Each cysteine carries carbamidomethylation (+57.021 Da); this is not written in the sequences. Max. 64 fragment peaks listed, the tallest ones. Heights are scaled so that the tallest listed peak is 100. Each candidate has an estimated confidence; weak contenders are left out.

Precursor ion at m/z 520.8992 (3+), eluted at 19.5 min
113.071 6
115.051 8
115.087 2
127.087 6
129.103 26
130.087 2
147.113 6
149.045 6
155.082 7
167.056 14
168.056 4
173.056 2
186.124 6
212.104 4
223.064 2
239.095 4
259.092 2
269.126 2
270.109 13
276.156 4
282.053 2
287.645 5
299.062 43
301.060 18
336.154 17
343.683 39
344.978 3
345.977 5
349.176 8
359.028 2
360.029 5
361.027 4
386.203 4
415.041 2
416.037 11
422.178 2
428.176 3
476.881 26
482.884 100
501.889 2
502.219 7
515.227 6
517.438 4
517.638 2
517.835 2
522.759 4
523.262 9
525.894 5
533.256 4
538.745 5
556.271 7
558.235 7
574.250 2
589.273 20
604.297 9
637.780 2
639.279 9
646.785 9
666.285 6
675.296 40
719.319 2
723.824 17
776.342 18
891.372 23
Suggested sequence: GGPGDTGKDGDAEQEK [confident]
Molecular formula: C61H97N19O29
Calculated mass: 1559.6700 Da
Precursor error: +3.7 ppm
Share of listed intensity explained: 53%
Bonds covered: 13 of 15
Protein: Starch-binding domain-containing protein 1 (STBD1, O95210)
Residues: 25-40
Precursor neutral mass: 1559.676 Da
Residues whose order the peaks leave open: G7-K8, E13-Q14
Labelled peaks:
y14^3+	482.884
y13^2+	675.296
y1-H2O	129.103
y8	891.372
y11^2+	589.273
y7	776.342
y14^2+	723.824
int. PGD	270.109
y5	604.297
y12^2+	646.785
b2	115.051
int. PGDTGK	556.271
y13-H2O^2+	666.285
y1	147.113
prec-NH3^3+	515.227
y10^2+	538.745
y4	533.256
b3	212.104
y3-H2O	386.203
y2	276.156
int. PGDTG	428.176
y1-NH3	130.087
y6	719.319
y15^3+	501.889
b4	269.126
y12-H2O^2+	637.780

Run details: The sample was obtained from Homo sapiens. Protein digestion was performed with trypsin. Method used for fragmentation: HCD.